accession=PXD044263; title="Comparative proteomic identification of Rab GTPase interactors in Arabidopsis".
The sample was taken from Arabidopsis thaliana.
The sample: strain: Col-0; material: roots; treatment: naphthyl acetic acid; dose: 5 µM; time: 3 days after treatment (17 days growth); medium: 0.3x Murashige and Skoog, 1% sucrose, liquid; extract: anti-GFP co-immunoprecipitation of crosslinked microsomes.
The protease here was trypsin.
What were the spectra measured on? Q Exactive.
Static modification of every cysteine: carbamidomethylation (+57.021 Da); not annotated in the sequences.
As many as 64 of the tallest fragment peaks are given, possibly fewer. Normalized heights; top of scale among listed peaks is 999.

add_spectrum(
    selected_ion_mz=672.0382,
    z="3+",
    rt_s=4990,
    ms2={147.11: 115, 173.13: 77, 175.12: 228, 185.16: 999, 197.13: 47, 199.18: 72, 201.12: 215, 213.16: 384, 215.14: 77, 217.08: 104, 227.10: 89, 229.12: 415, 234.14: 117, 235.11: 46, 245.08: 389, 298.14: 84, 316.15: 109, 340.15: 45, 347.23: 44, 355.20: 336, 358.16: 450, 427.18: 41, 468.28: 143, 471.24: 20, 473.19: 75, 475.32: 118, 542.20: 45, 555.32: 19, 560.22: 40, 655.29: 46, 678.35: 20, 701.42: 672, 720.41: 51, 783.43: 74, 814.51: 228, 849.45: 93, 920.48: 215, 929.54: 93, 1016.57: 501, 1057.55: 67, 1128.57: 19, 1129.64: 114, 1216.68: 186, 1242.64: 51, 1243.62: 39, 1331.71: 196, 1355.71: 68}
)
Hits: {"VIIDELDSISDLPEKLSK": "secure, 99%"}
Modified residues: none | Formula: C89H152N20O32 | Share of listed intensity explained: 83% | Cleavages seen: 12 of 17 | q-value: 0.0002
Ion assignments: 147.11 (y1) | 173.13 (internal SI-CO) | 185.16 (a2) | 201.12 (internal SI) | 213.16 (b2) | 217.08 (internal DE-CO) | 227.10 (internal PE) | 229.12 (internal ID) | 234.14 (y2) | 245.08 (internal DE) | 298.14 (internal LDS-H2O) | 316.15 (internal LDS) | 340.15 (internal IDE-H2O) | 347.23 (y3) | 355.20 (internal PEK) | 358.16 (internal IDE) | 468.28 (internal LPEK) | 471.24 (internal IIDE) | 473.19 (internal DELD) | 475.32 (y4) | 555.32 (internal PEKLS) | 701.42 (y6) | 814.51 (y7) | 929.54 (y8) | 1016.57 (y9) | 1129.64 (y10) | 1216.68 (y11) | 1331.71 (y12)